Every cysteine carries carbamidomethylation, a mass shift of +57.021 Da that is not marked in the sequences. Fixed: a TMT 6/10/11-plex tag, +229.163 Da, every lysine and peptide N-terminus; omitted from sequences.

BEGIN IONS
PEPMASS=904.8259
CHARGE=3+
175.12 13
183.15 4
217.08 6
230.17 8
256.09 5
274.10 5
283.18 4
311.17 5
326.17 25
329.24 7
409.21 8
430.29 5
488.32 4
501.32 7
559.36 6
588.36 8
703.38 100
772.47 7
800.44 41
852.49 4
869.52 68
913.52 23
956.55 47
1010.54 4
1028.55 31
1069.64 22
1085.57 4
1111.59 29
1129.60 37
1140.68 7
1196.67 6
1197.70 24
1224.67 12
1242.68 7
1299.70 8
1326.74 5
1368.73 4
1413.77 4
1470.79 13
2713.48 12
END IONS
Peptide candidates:
1. VTASDPLDTLGSEGALSPGGVASLLR 0.99
Modified residues: only the fixed ones
Chemical formula: C114[13C]4H199N30[15N]O41
Measured neutral mass: 2711.456 Da
Residues the ladder does not order: G19-V21, S23-L25
Ion assignments:
* 175.12 = y(1)
* 488.32 = y(4)
* 559.36 = y(5)
* 772.47 = y(8)
* 869.52 = y(9)
* 956.55 = y(10)
* 1069.64 = y(11)
* 1140.68 = y(12)
* 1197.70 = y(13)
* 1326.74 = y(14)
* 1413.77 = y(15)
* 1470.79 = y(16)
* 329.24 = b(1)
* 430.29 = b(2)
* 501.32 = b(3)
* 588.36 = b(4)
* 703.38 = b(5)
* 800.44 = b(6)
* 913.52 = b(7)
* 1028.55 = b(8)
* 1129.60 = b(9)
* 1242.68 = b(10)
* 1299.70 = b(11)
* 852.49 = y(9)-17
* 1010.54 = b(8)-18
* 1111.59 = b(9)-18
* 1224.67 = b(10)-18
* 1368.73 = b(12)-18
* 217.08 = internal DT
* 256.09 = internal ASD-18
* 274.10 = internal ASD
* 311.17 = internal PGGV
* 326.17 = internal DPL
* 230.17 = cleaved tag

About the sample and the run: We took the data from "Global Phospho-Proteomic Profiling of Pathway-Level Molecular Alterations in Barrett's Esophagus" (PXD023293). organism=Homo sapiens. The sample: material: esophageal biopsy; multiplexed: Barrett's esophagus, paired adjacent normal and non-Barrett's control biopsies. The digestion used trypsin. Spectrometer: Q Exactive HF-X. Multiply charged fragments may be listed at their singly charged m/z, since the data were charge-deconvoluted.